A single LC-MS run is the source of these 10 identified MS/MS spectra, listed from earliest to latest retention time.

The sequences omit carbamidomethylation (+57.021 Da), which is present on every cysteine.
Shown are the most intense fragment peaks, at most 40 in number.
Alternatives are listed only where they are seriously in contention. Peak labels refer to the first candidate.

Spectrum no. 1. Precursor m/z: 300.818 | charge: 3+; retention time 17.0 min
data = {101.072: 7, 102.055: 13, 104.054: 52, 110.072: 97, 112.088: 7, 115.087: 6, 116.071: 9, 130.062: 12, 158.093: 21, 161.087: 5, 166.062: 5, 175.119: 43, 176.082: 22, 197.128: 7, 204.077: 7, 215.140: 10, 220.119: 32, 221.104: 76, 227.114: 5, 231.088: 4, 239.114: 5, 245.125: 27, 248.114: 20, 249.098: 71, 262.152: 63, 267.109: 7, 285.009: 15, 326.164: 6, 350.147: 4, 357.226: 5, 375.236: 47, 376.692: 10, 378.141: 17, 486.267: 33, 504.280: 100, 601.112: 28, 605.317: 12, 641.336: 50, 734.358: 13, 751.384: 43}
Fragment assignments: y4 504.280 | imm(H) 110.072 | internal HE-18 249.098 | y2 262.152 | imm(M) 104.054 | y5 641.336 | y3 375.236 | y6-18 751.384 | y1 175.119 | y4-18 486.267 | y2-17 245.125 | y1-17 158.093 | imm(E) 102.055 | y6-17(2+) 376.692 | imm(Q) 101.072 | imm(R-17) 112.088 | internal HE 267.109 | y3-18 357.226 | internal HE-28 239.114
Peptide call: MQHELSR, 0.99
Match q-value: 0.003
Precursor neutral mass: 899.432 Da
Residues the ladder does not order: M1-Q2

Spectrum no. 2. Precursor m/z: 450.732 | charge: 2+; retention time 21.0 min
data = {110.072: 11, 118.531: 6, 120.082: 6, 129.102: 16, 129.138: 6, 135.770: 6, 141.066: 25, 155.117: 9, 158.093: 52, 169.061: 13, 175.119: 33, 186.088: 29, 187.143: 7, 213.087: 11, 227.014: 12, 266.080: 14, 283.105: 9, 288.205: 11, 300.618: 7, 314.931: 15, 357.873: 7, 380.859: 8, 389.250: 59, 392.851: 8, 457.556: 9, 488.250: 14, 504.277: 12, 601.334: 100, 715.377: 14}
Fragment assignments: y5 601.334 | y3 389.250 | a2 158.093 | y1 175.119 | b2 186.088 | y6 715.377 | b2-17 169.061 | y4 504.277 | internal PD 213.087 | y2 288.205 | b3-17 283.105
Peptide call: NANPDTLR, 0.99
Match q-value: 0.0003
Precursor neutral mass: 899.449 Da
Residues the ladder does not order: N1-A2

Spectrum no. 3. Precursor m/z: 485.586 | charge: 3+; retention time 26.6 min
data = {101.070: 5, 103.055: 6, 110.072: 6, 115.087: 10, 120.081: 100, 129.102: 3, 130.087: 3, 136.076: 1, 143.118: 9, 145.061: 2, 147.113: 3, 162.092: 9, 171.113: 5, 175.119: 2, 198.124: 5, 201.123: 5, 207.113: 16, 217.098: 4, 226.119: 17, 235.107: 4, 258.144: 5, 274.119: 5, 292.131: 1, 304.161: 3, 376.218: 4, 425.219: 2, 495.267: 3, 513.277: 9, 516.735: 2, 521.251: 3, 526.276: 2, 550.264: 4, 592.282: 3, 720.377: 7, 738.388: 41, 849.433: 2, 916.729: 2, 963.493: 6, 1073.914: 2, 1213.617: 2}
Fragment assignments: imm(F) 120.081 | y7 738.388 | internal PQ 226.119 | a2 207.113 | y5 513.277 | internal GL-28 143.118 | y7-18 720.377 | y9 963.493 | imm(H) 110.072 | imm(Q) 101.070 | internal SGL 258.144 | b3-18 274.119 | internal GL 171.113 | internal PQ-28 198.124 | y2-17 201.123 | y4 376.218 | b2 235.107 | b2-18 217.098 | internal PQHGTA 592.282 | y5-18 495.267 | y1-18 129.102 | y1-17 130.087 | y1 147.113 | internal SG 145.061 | b3 292.131
Peptide call: FSGLSPQPQHGTAK, 0.99
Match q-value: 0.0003
Precursor neutral mass: 1453.736 Da
Residues the ladder does not order: F1-S2, L4-S5, P6-Q7, P8-Q9, G11-A13

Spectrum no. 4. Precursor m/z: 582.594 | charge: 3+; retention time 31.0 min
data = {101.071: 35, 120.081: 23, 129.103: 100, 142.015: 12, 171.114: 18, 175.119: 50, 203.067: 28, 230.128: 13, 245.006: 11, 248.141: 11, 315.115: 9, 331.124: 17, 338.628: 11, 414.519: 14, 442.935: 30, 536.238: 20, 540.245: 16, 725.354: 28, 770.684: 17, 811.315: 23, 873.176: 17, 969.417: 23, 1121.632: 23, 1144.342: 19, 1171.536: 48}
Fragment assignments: y1 175.119 | y10 1171.536 | imm(Q) 101.071 | y6 725.354 | b2 203.067 | y8 969.417 | imm(F) 120.081 | b3 331.124 | y4 540.245
Peptide call: SDQFPTTEDGKSYDR, 0.99
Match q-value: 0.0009
Precursor neutral mass: 1744.760 Da
Residues the ladder does not order: S1-D2, F4-P5, E8-D9, G10-K11, S12-D14

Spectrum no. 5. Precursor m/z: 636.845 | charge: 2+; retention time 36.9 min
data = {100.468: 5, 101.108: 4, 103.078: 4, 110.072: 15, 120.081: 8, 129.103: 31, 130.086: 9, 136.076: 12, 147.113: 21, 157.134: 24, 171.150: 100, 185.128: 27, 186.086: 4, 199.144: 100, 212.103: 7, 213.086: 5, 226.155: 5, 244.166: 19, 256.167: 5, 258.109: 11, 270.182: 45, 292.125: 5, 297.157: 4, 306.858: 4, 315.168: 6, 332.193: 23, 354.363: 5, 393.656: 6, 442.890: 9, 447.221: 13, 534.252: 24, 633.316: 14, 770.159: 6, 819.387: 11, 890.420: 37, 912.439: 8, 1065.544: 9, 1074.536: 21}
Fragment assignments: b2 199.144 | a2 171.150 | b3 270.182 | y9 890.420 | y1-18 129.103 | internal AI 185.128 | internal AI-28 157.134 | y5 534.252 | y3 332.193 | y1 147.113 | y11 1074.536 | y6 633.316 | y4 447.221 | internal AAD 258.109 | y8 819.387 | y1-17 130.086 | y3-17 315.168 | internal AIA 256.167 | internal GQ 186.086 | imm(K) 101.108
Peptide call: VVAIAADVSDGQK, 0.99
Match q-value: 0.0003
Precursor neutral mass: 1271.675 Da
Residues the ladder does not order: A6-D7, G11-Q12

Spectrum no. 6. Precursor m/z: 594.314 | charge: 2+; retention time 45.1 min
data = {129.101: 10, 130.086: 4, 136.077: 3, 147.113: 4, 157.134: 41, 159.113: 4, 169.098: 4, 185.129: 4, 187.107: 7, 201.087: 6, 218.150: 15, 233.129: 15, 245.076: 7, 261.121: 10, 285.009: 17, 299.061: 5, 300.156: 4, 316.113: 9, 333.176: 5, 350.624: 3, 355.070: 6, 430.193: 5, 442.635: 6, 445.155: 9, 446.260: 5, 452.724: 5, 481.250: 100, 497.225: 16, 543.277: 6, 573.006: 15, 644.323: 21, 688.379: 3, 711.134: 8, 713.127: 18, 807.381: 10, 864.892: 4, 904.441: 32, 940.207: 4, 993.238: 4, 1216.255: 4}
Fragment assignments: a2 157.134 | y2 218.150 | y1-18 129.101 | y4 446.260 | y3 333.176 | y1-17 130.086 | b2 185.129 | b3 300.156 | y1 147.113 | y6 688.379
Peptide call: ALDEAEIIDAK, 0.99
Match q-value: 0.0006
Precursor neutral mass: 1186.613 Da
Residues the ladder does not order: A1-L2, E4-A5, E6-I7

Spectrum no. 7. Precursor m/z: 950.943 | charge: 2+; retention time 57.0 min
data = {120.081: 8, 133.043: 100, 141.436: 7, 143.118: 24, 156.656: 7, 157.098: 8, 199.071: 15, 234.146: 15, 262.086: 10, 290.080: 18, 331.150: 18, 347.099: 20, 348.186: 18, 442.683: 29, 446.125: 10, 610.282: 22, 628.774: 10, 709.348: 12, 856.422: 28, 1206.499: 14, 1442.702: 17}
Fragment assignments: imm(C(cam)) 133.043 | y7 856.422 | a2 143.118 | y5 610.282 | y3 348.186 | b3 331.150 | y2 234.146 | y6 709.348 | imm(F) 120.081
Peptide call: GICEGPSSSAVFVFDNSK, 0.90
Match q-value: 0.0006
Precursor neutral mass: 1899.871 Da
Residues the ladder does not order: G1-C3, E4-V11, F14-D15, S17-K18

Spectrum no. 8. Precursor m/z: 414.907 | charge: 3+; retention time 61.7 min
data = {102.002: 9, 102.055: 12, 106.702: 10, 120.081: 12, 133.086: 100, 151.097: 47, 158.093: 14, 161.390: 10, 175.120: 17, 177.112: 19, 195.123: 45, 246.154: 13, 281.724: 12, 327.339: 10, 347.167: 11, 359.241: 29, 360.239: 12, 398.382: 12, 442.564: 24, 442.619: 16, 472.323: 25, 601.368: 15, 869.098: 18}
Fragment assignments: y3 359.241 | y4 472.323 | y1 175.120 | y5 601.368 | y1-17 158.093 | y2 246.154 | imm(E) 102.055
Peptide call: KDDGLLELLAR, 0.99
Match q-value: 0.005
Precursor neutral mass: 1241.699 Da
Residues the ladder does not order: K1-L6

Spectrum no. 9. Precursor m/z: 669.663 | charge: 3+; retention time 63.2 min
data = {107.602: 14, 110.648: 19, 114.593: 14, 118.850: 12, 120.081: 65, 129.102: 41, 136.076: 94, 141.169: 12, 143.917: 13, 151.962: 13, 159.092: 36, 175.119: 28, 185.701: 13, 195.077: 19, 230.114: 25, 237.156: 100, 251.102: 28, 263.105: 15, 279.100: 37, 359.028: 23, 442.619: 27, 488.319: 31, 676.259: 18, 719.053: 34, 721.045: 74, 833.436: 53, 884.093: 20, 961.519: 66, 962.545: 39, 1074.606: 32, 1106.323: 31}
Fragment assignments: imm(Y) 136.076 | y8 961.519 | imm(F) 120.081 | y7 833.436 | y9 1074.606 | y4 488.319 | y1 175.119 | b2 230.114
Peptide call: TQDYYDFIKETDISLR, 0.90
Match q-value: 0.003
Precursor neutral mass: 2005.967 Da
Residues the ladder does not order: T1-Q2, D3-F7, E10-D12, I13-L15

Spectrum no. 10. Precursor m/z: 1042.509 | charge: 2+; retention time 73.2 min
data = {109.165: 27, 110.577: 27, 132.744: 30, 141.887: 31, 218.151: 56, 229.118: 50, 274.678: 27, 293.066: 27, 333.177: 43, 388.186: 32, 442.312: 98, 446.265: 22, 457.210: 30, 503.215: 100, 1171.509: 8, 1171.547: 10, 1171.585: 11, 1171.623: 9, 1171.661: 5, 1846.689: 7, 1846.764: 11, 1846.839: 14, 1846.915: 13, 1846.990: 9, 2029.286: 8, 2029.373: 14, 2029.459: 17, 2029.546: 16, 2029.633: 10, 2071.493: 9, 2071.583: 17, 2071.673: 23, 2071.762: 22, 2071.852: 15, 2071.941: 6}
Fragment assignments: b4 503.215 | y2 218.151 | y3 333.177 | b3 388.186 | y4 446.265
Peptide call: (-17.03)-QYIDLINNQSM(+15.99)GYVIDAK, 0.90
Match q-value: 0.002
Precursor neutral mass: 2083.003 Da
Residues the ladder does not order: Q1-I3, L5-V14, A17-K18

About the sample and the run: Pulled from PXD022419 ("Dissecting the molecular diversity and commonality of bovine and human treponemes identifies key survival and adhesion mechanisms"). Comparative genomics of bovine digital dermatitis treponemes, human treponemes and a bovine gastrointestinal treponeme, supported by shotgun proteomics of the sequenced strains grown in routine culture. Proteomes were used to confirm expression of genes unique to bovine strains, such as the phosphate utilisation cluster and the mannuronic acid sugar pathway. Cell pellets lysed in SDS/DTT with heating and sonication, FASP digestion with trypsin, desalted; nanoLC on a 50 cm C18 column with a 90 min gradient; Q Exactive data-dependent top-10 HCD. Recorded for this sample: material: cell pellet. Digestion protease: trypsin. MS instrument: Q Exactive.